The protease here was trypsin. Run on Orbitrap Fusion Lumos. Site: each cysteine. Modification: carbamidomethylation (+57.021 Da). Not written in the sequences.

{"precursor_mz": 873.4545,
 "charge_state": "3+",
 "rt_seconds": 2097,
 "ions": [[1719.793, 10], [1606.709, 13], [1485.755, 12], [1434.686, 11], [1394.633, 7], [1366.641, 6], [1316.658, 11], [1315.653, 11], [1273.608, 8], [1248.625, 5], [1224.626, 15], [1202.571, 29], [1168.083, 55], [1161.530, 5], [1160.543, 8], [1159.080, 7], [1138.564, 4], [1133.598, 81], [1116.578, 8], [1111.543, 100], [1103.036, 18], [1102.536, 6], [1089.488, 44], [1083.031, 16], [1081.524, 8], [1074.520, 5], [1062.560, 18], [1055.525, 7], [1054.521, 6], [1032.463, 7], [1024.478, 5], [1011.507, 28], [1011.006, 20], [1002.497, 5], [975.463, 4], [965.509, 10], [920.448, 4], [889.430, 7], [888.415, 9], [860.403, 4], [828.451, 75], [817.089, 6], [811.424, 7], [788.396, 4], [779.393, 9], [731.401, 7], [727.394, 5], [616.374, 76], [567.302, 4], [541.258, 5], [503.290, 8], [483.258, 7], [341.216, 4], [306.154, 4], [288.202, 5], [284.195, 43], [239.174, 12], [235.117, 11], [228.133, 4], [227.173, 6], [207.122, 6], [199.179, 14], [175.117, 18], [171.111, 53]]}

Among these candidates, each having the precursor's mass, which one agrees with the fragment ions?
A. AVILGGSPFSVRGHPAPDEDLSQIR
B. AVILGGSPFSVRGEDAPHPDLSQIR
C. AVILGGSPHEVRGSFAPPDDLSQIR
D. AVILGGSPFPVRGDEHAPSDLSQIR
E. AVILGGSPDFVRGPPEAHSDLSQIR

B (AVILGGSPFSVRGEDAPHPDLSQIR). A count of matched b and y ions gives 15 for A, 22 for B, 13 for C, 13 for D and 13 for E.

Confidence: 99%
What each peak is: [(171.111, "b2"), (175.117, "y1"), (199.179, "internal IL-CO"), (207.122, "internal PH-CO"), (227.173, "internal IL"), (228.133, "internal LGG"), (235.117, "internal PH"), (284.195, "b3"), (288.202, "y2"), (306.154, "internal APH"), (341.216, "internal ILGG"), (483.258, "y8 2+"), (503.290, "y4"), (541.258, "internal PDLSQ"), (567.302, "y10 2+"), (616.374, "y5"), (731.401, "y6"), (811.424, "y7-NH3"), (828.451, "y7"), (965.509, "y8"), (1002.497, "y18-NH3 2+"), (1011.006, "y18 2+"), (1011.507, "y18 2+ M+1"), (1054.521, "y19 2+"), (1062.560, "y9"), (1074.520, "y20-NH3 2+"), (1083.031, "y20 2+"), (1102.536, "y21-H2O 2+"), (1103.036, "y21-NH3 2+"), (1111.543, "y21 2+"), (1116.578, "y10-NH3"), (1133.598, "y10"), (1159.080, "y22-H2O 2+"), (1168.083, "y22 2+"), (1224.626, "y23 2+"), (1248.625, "y11"), (1434.686, "y13"), (1485.755, "b15")]